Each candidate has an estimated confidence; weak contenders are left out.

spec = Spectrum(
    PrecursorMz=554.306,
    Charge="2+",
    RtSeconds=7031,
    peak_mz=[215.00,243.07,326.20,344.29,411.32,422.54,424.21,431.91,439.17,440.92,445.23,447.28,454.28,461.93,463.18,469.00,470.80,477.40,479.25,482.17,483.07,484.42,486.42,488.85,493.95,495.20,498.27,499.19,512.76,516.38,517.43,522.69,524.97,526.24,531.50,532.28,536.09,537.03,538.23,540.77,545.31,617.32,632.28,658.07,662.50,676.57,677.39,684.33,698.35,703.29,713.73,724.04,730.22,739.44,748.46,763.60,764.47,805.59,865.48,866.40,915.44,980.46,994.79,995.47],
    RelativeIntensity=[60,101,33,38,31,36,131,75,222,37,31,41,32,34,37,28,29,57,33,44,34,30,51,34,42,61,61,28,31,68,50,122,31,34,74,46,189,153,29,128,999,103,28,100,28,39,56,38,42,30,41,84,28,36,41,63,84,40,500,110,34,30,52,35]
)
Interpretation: IETFTEVLR - very high, 99%
Mods: none
Chemical formula: C50H82N12O16
Explained intensity: 44%
Backbone bonds with an ion: 4 of 8
Precursor neutral mass: 1106.597 Da
Order not shown by the fragments: I1-E2, E6-R9
Peaks accounted for:
y4: 516.38
y5: 617.32
y6: 764.47
y7: 865.48
b2: 243.07
b3: 344.29
y7-H2O 2+: 424.21
b3-H2O: 326.20
b6-H2O: 703.29
b8-H2O: 915.44
precursor-H2O 2+: 545.31
y7 M+1: 866.40

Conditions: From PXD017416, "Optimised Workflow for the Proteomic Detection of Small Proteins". Sample details: organism: Bacillus subtilis; strain: 168 trp+; material: cells; extract: Arg-C digest; method: LTQ Orbitrap Elite, CID. MS/MS fragmentation: CID. Fragment masses are of low resolution, good to about 0.5 m/z.